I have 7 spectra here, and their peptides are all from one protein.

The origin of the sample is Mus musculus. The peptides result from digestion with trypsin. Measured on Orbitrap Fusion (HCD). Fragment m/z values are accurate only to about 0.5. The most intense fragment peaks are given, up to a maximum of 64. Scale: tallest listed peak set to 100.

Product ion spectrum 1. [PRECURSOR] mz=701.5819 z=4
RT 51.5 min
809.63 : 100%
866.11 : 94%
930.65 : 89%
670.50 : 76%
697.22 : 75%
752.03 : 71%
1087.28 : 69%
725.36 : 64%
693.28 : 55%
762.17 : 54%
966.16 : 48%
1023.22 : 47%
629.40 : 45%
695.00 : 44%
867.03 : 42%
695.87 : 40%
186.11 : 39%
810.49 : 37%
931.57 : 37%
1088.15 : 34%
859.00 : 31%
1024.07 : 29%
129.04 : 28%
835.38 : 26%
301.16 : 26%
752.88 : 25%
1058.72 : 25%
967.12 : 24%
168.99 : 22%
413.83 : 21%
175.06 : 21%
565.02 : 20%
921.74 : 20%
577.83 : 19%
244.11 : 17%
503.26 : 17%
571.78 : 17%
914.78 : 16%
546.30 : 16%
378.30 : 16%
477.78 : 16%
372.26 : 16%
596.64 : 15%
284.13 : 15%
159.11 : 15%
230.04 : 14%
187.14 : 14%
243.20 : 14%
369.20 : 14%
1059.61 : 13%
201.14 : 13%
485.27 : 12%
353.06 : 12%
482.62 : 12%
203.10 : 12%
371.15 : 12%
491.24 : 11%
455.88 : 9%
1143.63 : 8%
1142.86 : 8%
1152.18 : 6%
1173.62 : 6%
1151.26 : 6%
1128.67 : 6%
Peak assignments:
ion	m/z
y1	175.06
y6^2	378.30
y7^2	413.83
y8^2	477.78
y9^2	546.30
y11^2	670.50
y12^2	752.03
y13^2	809.63
y14^2	866.11
y14^3	577.83
y15^2	930.65
y16^2	966.16
y17^2	1023.22
y18^2	1058.72
y19^2	1087.28
y19^3	725.36
y20^2	1151.26
y22^3	835.38
b2	186.11
b3	301.16
b5	503.26
b2-NH3	168.99
b3-NH3	284.13
b4-NH3	371.15
b5-H2O	485.27
precursor-H2O^4	697.22
Potential peptides:
  ANDSDQGANAEIDYTFHQAPEVVRR (confidence 99%)

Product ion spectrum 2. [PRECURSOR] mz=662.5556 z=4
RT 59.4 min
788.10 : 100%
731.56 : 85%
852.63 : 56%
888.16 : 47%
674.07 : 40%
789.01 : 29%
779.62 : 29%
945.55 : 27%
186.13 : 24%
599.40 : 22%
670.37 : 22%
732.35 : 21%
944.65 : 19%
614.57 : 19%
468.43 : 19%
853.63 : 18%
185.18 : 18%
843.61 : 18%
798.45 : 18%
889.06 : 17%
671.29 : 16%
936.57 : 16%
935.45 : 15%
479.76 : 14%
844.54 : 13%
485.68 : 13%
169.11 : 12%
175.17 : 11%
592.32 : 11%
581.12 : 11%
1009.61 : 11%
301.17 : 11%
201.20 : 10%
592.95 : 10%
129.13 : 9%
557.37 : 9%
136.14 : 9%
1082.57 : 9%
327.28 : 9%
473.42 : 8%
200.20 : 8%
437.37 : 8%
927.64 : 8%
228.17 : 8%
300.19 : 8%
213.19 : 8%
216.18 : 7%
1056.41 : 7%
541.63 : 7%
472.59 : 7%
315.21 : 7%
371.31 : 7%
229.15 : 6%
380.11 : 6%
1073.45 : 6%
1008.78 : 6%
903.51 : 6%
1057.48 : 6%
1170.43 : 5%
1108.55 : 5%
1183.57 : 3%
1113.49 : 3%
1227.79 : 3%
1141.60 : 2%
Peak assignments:
ion	m/z
y1	175.17
y5	599.40
y5^2	300.19
y6	670.37
y7	798.45
y8	935.45
y8^2	468.43
y9	1082.57
y10	1183.57
y11^2	674.07
y12^2	731.56
y13^2	788.10
y14^2	852.63
y15^2	888.16
b2	186.13
b3	301.17
y14-H2O^2	843.61
b2-NH3	169.11
b11-NH3	1056.41
y10^2 or y15^3	592.32
imm. Y	136.14
b11-NH3 13C	1057.48
Potential peptides:
  ANDSDQGANAEIDYTFHQAPEVVR (confidence 99%)

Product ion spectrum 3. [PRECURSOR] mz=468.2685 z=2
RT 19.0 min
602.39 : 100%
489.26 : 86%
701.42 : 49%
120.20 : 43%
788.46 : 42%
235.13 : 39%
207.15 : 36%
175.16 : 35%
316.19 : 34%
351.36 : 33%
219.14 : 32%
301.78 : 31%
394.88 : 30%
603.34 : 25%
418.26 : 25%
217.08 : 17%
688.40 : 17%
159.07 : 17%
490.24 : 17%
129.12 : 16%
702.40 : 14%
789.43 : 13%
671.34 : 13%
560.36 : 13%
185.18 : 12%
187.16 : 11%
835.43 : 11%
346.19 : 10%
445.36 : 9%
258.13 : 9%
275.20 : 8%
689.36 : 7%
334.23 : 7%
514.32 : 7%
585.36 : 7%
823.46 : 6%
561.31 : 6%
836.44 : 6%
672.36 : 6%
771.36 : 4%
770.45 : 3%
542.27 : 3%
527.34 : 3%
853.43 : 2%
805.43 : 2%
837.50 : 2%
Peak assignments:
ion	m/z
y1	175.16
y3	418.26
y4	489.26
y5	602.39
y5^2	301.78
y6	701.42
y6^2	351.36
y7	788.46
y7^2	394.88
b2	235.13
b3	334.23
y5-NH3	585.36
y7-H2O	770.45
y7-NH3	771.36
b2-H2O	217.08
b3-H2O	316.19
a2	207.15
imm. F	120.20
y4 13C	490.24
y5 13C	603.34
y6 13C	702.40
y7 13C	789.43
Potential peptides:
  FSVLAKDR (confidence 99%)

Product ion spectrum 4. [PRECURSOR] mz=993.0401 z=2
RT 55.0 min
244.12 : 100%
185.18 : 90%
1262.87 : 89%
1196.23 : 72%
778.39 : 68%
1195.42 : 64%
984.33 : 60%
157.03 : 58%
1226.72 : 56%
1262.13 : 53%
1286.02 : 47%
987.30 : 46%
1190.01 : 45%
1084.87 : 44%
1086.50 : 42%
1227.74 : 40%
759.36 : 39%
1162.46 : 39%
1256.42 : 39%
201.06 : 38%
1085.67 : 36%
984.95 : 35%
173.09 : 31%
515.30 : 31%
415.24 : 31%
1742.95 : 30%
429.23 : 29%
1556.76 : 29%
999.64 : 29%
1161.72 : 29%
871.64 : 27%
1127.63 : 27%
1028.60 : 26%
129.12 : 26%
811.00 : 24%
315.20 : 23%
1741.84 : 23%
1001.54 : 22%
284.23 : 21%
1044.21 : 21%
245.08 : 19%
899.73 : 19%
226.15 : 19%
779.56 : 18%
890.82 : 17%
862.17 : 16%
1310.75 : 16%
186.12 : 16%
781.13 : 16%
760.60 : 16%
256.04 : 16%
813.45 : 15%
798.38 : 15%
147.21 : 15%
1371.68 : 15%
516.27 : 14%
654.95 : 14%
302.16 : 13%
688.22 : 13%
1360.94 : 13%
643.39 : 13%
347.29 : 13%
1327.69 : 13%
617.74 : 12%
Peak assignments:
ion	m/z
y1	147.21
y2	244.12
y3	315.20
y4	429.23
y7	759.36
y9	987.30
y10	1086.50
y14^2	778.39
b8	798.38
b12	1226.72
b13	1327.69
b15	1556.76
b17	1741.84
y1-H2O	129.12
y2-H2O	226.15
b13-NH3	1310.75
a6	515.30
precursor-H2O^2	984.33
precursor-NH3^2	984.95
b12 13C	1227.74
b17 13C	1742.95
Potential peptides:
  ASSALLRVTVLDTNDNAPK (confidence 99%)

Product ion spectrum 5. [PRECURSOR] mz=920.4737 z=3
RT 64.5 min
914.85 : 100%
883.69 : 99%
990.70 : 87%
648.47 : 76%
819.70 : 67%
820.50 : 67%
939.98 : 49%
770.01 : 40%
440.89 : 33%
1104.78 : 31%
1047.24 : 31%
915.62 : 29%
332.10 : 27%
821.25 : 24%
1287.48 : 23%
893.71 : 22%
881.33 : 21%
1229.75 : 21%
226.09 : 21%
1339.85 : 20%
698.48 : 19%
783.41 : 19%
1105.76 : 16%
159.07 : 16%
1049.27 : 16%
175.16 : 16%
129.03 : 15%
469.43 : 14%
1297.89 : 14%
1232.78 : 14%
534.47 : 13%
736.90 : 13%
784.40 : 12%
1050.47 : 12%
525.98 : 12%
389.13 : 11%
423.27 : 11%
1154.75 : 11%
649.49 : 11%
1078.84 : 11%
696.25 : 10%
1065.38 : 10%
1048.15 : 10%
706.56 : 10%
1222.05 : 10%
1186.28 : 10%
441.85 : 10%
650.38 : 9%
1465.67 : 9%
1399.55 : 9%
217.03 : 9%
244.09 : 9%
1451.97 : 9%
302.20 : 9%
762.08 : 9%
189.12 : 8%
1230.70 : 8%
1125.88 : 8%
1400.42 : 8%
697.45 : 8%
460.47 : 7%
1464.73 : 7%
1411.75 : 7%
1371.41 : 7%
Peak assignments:
ion	m/z
y1	175.16
y10^2	534.47
y13^2	648.47
y15^2	770.01
y16^2	819.70
y17^2	883.69
y18^2	939.98
y19^2	990.70
y20^2	1047.24
y20^3	698.48
y21^2	1104.78
y21^3	736.90
y22^2	1186.28
y23^2	1229.75
y24^2	1287.48
b2	302.20
b3	389.13
b7	881.33
b12	1464.73
precursor-H2O^3	914.85
imm. W	159.07
Potential peptides:
  WDSYDLTIKVQDGGNPPRASSALLR (confidence 99%)

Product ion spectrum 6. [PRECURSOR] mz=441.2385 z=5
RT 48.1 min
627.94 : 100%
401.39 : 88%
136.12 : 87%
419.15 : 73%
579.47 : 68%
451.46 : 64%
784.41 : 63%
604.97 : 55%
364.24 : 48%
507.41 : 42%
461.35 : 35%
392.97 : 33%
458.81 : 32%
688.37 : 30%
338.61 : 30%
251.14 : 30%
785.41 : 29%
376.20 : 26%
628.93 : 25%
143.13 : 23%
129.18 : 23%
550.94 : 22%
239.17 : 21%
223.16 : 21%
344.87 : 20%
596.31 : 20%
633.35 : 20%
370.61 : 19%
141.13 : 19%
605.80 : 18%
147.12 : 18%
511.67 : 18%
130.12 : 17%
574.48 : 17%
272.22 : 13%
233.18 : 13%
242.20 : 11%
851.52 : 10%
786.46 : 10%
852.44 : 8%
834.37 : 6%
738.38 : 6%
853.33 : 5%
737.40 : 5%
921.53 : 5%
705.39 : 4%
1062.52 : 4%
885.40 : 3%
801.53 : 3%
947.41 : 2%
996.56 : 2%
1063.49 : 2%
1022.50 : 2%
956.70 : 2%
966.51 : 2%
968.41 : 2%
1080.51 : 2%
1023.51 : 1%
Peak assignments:
ion	m/z
y6	801.53
y6^2	401.39
y7^2	458.81
y8^2	507.41
y9^2	550.94
y10^2	579.47
y11^2	627.94
y11^3	419.15
y12^3	451.46
b2	251.14
b3	364.24
b4	461.35
b5	574.48
b7	851.52
y6-NH3	784.41
b2-H2O	233.18
b7-NH3	834.37
a2	223.16
b6^2 or y5^2	344.87
y5 or b6	688.37
imm. Y	136.12
y6-NH3 13C	785.41
Potential peptides:
  IHLPLNYPPGSPDLGRHYR (confidence 99%)

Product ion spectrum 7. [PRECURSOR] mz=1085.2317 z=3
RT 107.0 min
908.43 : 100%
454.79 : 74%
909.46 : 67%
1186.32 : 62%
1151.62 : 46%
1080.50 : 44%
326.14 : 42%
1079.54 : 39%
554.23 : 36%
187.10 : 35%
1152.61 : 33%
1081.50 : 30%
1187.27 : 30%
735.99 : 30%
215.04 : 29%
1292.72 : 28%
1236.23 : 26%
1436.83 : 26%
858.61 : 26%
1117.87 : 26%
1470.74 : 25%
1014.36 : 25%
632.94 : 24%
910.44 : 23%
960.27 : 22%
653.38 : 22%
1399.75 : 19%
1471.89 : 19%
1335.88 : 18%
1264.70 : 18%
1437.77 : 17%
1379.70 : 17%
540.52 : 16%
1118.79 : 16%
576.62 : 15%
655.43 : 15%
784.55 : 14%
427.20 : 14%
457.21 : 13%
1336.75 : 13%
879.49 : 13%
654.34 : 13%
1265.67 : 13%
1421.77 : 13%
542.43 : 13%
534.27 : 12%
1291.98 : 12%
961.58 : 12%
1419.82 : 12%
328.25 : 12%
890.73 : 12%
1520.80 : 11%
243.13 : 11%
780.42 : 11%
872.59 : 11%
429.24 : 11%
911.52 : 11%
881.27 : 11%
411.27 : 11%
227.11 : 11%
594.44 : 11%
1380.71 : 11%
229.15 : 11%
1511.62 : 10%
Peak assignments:
ion	m/z
y7	908.43
y7^2	454.79
y9	1080.50
y10	1151.62
y11	1264.70
y11^2	632.94
y12	1379.70
y17^2	960.27
y20^2	1117.87
y21^2	1186.32
b2	215.04
b3	328.25
b4	457.21
b4^2	229.15
b7	784.55
b10^2	554.23
b12	1335.88
b13	1436.83
b6-H2O	653.38
b16-H2O^2	872.59
a2	187.10
a4	429.24
precursor-H2O^3	1079.54
y9 13C	1081.50
y10 13C	1152.61
y11 13C	1265.67
b12 13C	1336.75
y12 13C	1380.71
b13 13C	1437.77
Potential peptides:
  TLLETLLVHSLDTPLDIDIAGDPEYERSK (confidence 99%)

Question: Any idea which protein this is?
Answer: Protocadherin 1 (Pcdh1, F7BJK1).

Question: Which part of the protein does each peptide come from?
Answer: WDSYDLTIKVQDGGNPPRASSALLR (82-106), ASSALLRVTVLDTNDNAPK (100-118), ANDSDQGANAEIDYTFHQAPEVVR (143-166), ANDSDQGANAEIDYTFHQAPEVVRR (143-167), FSVLAKDR (194-201), TLLETLLVHSLDTPLDIDIAGDPEYERSK (659-687), IHLPLNYPPGSPDLGRHYR (791-809).

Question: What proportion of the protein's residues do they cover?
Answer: Out of 1077 residues, 118; that is 11%.